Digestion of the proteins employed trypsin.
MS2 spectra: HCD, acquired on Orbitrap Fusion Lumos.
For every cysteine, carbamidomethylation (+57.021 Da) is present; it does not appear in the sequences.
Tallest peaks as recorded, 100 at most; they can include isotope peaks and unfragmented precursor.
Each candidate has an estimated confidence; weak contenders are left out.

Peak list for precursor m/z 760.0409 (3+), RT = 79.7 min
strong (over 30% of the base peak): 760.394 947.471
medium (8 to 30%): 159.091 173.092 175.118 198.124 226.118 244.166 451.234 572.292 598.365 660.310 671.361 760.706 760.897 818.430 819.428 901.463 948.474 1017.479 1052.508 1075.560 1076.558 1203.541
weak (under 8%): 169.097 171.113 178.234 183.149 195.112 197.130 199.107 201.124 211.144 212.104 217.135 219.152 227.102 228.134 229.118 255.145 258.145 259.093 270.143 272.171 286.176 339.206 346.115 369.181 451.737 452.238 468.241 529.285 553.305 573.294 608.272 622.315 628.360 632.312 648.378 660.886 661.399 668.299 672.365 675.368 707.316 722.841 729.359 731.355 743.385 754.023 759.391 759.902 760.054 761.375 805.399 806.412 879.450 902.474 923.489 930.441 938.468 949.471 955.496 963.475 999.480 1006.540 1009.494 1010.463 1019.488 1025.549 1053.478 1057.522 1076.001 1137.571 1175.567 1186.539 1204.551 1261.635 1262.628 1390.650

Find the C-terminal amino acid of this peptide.
It is arginine (R).

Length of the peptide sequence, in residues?
18 amino acid residues.

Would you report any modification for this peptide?
The answer is no.

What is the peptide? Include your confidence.
KSCGQVVEEWKEFVWNPR (high, 99%)

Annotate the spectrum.
947.471 [y7+], 948.474 [y7+ isotope], 818.430 [y6+], 572.292 [y4+], 1075.560 [y8+], 175.118 [y1+], 671.361 [y5+], 159.091 [W immonium], 819.428 [y6+ isotope], 1076.558 [y8+ isotope], 660.310 [b6+], 1017.479 [b9+], 198.124 [b2-H2O+], 1203.541 [b10+], 1052.508 [b17++], 672.365 [y5+ isotope], 272.171 [y2+], 949.471 [y7+ 2nd isotope], 930.441 [y7-NH3+], 1204.551 [b10+ isotope], 529.285 [y8-H2O++], 199.107 [b2-NH3+], 1261.635 [y9+], 255.145 [y2-NH3+], 1262.628 [y9+ isotope], 573.294 [y4+ isotope], 346.115 [internal CGQ], 632.312 [a6+], 369.181 [y3-NH3+], 622.315 [y9-H2O++]

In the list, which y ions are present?
y1, y2, y4, y5, y6, y7, y8 and y9.

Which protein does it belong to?
Sodium/potassium-transporting ATPase subunit beta-2 (Atp1b2, P14231), residues 8 to 25.

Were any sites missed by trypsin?
Yes, 2; the enzyme did not cut after K1 and K11.